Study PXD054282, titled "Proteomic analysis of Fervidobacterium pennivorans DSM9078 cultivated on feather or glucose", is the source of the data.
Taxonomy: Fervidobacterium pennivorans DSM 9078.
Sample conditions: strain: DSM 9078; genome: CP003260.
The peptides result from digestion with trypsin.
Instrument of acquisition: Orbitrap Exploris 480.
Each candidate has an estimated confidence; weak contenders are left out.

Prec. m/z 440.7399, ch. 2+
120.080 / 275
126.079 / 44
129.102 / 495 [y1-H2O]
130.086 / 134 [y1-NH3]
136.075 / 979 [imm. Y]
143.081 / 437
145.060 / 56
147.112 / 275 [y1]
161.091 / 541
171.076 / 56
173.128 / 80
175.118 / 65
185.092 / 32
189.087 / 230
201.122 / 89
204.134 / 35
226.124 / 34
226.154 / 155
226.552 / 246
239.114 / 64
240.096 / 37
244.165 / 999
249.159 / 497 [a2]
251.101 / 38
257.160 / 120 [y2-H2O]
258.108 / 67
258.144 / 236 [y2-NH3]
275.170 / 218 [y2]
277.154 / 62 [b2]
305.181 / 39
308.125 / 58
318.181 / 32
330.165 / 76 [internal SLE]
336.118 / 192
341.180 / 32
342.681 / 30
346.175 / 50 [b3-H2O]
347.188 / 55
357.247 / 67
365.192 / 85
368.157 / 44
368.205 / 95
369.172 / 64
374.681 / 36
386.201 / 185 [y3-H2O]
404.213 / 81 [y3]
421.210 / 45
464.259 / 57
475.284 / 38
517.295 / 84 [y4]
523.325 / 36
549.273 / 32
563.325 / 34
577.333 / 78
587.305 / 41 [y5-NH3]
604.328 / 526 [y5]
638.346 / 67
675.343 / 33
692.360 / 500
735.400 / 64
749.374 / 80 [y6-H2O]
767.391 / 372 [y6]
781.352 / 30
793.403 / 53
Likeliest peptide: IYSLEQK
Estimated confidence: 0.90
Modifications: none
Matched intensity: 45%
Bonds covered: 6 of 6
Protein: Glycosyl hydrolase-like 10 domain-containing protein (Ferpe_1019, H9UC85)